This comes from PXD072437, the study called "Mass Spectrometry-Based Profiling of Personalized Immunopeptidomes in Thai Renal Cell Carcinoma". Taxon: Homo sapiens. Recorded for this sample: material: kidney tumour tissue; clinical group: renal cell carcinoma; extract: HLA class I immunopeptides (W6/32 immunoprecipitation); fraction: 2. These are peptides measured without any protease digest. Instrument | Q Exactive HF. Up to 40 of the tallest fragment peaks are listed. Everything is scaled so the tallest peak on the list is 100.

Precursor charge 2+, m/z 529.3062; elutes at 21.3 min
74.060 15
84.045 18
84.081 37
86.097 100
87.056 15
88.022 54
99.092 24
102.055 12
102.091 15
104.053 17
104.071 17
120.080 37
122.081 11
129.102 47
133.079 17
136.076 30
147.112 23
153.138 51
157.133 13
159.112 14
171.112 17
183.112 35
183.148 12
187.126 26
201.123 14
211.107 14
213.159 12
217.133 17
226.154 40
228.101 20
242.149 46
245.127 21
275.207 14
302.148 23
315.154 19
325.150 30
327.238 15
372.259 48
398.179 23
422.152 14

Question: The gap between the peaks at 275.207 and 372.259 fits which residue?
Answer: Delta = 97.052; match: proline (P) (residue mass 97.053).

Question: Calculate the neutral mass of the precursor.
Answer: The value is 1056.598 Da, the product of (m/z − 1.00728) and 2.

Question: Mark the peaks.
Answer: 147.112: y1+ +K; 275.207: y2+ +K; 372.259: y3+ +P; 211.107: b2+ +(-17.03)-QV; 325.150: b3+ +N; 129.102: y1-H2O+; 84.045: a1+; 183.112: a2+; 74.060: imm(T); 84.081: imm(K-NH3); 86.097: imm(L/I); 87.056: imm(N); 120.080: imm(F)

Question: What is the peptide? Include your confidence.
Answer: (-17.03)-QVNFTLPKK
Certainty: confident, 98%